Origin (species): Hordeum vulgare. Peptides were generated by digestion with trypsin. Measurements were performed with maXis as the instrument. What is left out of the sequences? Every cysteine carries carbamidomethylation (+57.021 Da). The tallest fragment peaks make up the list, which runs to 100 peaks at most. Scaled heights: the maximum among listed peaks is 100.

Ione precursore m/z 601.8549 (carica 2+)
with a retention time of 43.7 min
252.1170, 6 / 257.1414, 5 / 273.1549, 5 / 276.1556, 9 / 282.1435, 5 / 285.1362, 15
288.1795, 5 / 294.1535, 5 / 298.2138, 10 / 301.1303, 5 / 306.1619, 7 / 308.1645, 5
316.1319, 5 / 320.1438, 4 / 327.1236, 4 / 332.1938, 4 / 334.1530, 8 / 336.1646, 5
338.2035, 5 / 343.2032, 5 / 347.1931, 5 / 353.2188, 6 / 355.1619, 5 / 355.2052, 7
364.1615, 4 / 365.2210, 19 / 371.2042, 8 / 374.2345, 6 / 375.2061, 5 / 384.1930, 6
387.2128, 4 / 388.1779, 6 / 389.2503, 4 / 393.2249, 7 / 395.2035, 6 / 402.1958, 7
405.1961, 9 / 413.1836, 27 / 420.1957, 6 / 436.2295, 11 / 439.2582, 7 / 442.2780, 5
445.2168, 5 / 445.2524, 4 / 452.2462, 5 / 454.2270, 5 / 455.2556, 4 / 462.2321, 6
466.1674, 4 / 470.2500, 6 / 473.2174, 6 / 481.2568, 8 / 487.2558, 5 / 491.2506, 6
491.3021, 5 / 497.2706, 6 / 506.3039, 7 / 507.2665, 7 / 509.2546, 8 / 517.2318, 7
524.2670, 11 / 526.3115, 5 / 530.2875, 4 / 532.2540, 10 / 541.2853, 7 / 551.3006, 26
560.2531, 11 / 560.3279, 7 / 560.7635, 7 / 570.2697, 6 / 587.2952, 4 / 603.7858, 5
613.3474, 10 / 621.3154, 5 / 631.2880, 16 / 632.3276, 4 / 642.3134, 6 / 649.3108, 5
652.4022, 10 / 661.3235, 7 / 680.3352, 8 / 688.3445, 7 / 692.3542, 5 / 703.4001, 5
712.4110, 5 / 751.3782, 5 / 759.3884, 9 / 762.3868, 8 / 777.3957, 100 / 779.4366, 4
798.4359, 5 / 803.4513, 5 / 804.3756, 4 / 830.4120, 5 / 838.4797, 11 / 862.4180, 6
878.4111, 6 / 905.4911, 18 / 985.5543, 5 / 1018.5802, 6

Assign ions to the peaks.
| m/z | ion |
|---|---|
| 298.2138 | b3 |
| 365.2210 | y3 |
| 405.1961 | WFA internal |
| 413.1836 | PEW internal |
| 551.3006 | y4 |
| 560.2531 | PEWF internal |
| 631.2880 | PEWFA internal |
| 652.4022 | b6 |
| 680.3352 | y5 |
| 759.3884 | y6-18 |
| 777.3957 | y6 |
| 838.4797 | b7 |
| 905.4911 | y7 |
| 985.5543 | b8 |
| 1018.5802 | y8 |

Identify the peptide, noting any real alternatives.
ALLKPEWFAK, firm

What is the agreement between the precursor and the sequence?
The m/z should be 601.8502 in theory, so the error is +7.7 ppm.